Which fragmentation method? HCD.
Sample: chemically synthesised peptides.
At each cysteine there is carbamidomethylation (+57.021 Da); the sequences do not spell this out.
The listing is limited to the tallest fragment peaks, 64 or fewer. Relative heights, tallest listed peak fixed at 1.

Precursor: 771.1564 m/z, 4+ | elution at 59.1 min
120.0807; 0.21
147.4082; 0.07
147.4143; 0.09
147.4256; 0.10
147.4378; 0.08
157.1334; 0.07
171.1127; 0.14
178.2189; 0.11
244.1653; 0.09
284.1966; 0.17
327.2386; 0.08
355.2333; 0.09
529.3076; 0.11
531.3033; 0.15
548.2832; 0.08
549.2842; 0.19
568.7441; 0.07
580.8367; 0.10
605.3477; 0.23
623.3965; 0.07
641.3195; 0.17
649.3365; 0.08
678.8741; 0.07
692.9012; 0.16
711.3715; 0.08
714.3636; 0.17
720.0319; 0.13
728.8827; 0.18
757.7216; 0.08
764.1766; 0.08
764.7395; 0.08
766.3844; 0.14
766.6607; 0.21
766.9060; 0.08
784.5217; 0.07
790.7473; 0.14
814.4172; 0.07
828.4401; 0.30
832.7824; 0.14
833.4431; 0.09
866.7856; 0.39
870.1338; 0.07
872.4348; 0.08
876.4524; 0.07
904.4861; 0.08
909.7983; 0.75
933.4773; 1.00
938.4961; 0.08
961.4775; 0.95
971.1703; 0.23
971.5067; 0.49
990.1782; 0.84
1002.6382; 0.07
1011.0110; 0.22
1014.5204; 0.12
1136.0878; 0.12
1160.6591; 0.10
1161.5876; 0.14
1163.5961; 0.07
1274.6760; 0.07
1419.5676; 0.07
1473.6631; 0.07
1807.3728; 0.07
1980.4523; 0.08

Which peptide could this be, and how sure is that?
{"LGLAEDLVLHVPGCSVFLFGEADLPEKR": "99%"}

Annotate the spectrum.
y25 3+ at 933.48, y17 2+ at 961.48, y27 3+ at 990.18, y24 3+ at 909.80, y26 3+ iso1 at 971.51, y23 3+ at 866.79, y22 3+ at 828.44, y26 3+ at 971.17, y18 2+ at 1011.01, immonium F at 120.08, precursor-H2O 4+ at 766.66, b14-H2O 2+ at 728.88, b3 at 284.20, y17 3+ at 641.32, b10 2+ at 531.30, y21 3+ at 790.75, b2 at 171.11, y10 at 1161.59, y19 3+ at 720.03, y9 at 1014.52, y20 2+ at 1136.09, y4 at 529.31, b11 at 1160.66, b11 2+ at 580.84, b4 at 355.23, a4 at 327.24, y12 2+ at 711.37, precursor-NH3 4+ at 766.91, y20 3+ at 757.72, y11 at 1274.68

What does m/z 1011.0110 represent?
At m/z 1011.0110: y18 2+, corresponding to the last 18 residues (VPGCSVFLFGEADLPEKR), charge 2+.

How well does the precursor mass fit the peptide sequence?
That is an error of -1.3 ppm, since the calculated m/z is 771.1574.